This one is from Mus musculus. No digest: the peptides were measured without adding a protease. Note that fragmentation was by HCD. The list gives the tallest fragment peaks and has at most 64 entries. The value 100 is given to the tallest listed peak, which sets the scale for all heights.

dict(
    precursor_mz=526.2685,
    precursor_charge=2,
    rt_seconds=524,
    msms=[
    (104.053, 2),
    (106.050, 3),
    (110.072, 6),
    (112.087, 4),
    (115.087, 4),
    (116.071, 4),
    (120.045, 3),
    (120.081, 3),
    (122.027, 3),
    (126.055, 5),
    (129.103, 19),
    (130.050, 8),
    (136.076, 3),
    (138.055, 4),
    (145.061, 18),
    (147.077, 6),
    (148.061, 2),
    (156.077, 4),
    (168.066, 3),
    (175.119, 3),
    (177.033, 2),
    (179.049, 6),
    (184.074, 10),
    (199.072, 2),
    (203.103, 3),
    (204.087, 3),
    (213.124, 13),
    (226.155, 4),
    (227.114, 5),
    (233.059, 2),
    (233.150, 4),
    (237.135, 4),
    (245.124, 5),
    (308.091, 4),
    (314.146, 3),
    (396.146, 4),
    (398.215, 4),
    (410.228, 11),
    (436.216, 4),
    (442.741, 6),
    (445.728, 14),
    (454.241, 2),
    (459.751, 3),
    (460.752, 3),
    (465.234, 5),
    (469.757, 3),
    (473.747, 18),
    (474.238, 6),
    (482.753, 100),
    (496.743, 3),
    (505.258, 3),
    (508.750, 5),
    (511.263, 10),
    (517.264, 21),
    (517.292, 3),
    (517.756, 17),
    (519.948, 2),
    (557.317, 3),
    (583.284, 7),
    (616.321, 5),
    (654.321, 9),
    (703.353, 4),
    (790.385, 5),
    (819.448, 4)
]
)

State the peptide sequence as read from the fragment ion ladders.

With m/z 526.2685 and charge 2+, the precursor has a neutral mass of 1050.522 Da.

y fragments, read from the C-terminus, starting with one water and one proton (19.018):
y1 106.050: +87.032 = S
y? 436.216: +330.166 = an open gap
y? 583.284: +147.068 = F
y? 654.321: +71.037 = A
Between the last y ion and the whole peptide (MH+): 397.21 = an open gap

Start at 1.007 (a proton) and follow the b series from the N-terminus:
b2 145.061: +144.054 = a gap, perhaps G + S
b4 398.215: +253.154 = a gap, perhaps P + R
b6 616.321: +218.106 = a gap, perhaps A + F
b7 703.353: +87.032 = S
b8 790.385: +87.032 = S
Spacing between the final b ion and MH+ minus water: 243.13 = a gap, perhaps D + K, or R + S

Between the cleavages of b 790.385 and y 106.050, by the precursor mass: 156.10 = R

From these steps alone: {144.054}{253.154}AFSSRS.

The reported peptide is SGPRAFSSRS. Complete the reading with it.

- SG: calculated 144.053, observed 144.054
- PR: calculated 253.154, observed 253.154
Calculated mass 1050.521 Da; observed 1050.522 Da.

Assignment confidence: almost certain
Peak labels: [(106.050, "y1"), (112.087, "imm R-NH3"), (120.081, "imm F"), (145.061, "b2"), (245.124, "y2-NH3"), (398.215, "b4"), (436.216, "y4"), (445.728, "y8-NH3++"), (454.241, "y8++"), (465.234, "b9-NH3++"), (473.747, "b9++"), (474.238, "y9-NH3++"), (482.753, "y9++"), (517.264, "precursor-H2O++"), (517.756, "precursor-NH3++"), (583.284, "y5"), (616.321, "b6"), (654.321, "y6"), (703.353, "b7"), (790.385, "b8")]